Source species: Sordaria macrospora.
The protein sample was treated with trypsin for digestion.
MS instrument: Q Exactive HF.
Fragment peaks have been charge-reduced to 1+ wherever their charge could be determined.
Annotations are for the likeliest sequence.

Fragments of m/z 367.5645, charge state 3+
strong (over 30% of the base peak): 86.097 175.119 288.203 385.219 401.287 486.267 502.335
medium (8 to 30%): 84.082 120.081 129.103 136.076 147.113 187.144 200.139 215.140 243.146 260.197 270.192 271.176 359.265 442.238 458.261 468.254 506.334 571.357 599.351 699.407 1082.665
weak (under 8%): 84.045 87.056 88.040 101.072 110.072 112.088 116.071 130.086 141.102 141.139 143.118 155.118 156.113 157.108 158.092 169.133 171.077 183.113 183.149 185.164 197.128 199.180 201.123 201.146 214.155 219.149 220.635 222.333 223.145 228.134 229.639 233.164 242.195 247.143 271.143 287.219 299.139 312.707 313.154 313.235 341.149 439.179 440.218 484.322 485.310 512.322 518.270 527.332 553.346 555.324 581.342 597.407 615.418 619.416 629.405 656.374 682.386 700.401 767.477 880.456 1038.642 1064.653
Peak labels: y1 +R 175.12, y2 +L 288.20, y3 +L 401.29, y3 2+ 201.15, y4 +T 502.34, y5 +L 615.42, b2 +RL 270.19, b3 +D 385.22, b4 +T 486.27, b5 +L 599.35, b6 +T 700.40, y1-H2O 157.11, y1-NH3 158.09, y2-NH3 271.18, y4-H2O 484.32, y4-NH3 485.31, y5-H2O 597.41, b4-H2O 468.25, b5-H2O 581.34, b6-H2O 682.39, a2 242.20, a5 571.36, int(TL-CO) 187.14, int(TL-H2O) 197.13, int(TL) 215.14, Imm-L/I 86.10, Imm-D 88.04, Imm-R-NH3 112.09
Best candidate: RLDTLTLLR (confident, 99%)
PTMs: none | Elemental formula: C48H89N15O14 | Intensity explained: 63% | Bonds covered: 7 of 8 | Organism: Sordaria macrospora | Residues the ladder does not order: R1-L2